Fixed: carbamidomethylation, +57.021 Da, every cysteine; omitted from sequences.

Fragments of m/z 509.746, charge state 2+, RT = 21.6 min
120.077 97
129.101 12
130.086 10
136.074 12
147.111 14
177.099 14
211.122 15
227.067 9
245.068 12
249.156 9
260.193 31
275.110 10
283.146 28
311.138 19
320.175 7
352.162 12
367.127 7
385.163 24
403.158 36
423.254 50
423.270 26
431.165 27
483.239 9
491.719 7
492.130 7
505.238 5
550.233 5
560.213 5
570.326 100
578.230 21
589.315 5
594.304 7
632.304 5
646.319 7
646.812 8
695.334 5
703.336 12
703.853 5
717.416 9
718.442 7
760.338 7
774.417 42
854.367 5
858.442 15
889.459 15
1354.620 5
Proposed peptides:
1. EDGFFYIK (prob. 99%)
Cleavages seen: 7 of 7
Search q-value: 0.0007
Residues the ladder does not order: none
Fragment ions:
- 129.101: y1-H2O
- 130.086: y1-NH3
- 136.074: imm(Y)
- 147.111: y1
- 227.067: b2-H2O
- 245.068: b2
- 260.193: y2
- 283.146: internal FY-CO
- 311.138: internal FY
- 352.162: internal GFF
- 423.254: y3
- 431.165: b4-H2O
- 570.326: y4
- 578.230: b5-H2O
- 717.416: y5
- 774.417: y6
- 854.367: b7-H2O
- 889.459: y7

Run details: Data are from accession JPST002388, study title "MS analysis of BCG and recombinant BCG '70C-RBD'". Conditions of this sample: organism: Mycobacterium bovis BCG; medium: Sauton medium; extract: SDS-PAGE gel band, in-gel trypsin digest. Digested with trypsin. Spectrometer: TripleTOF 5600.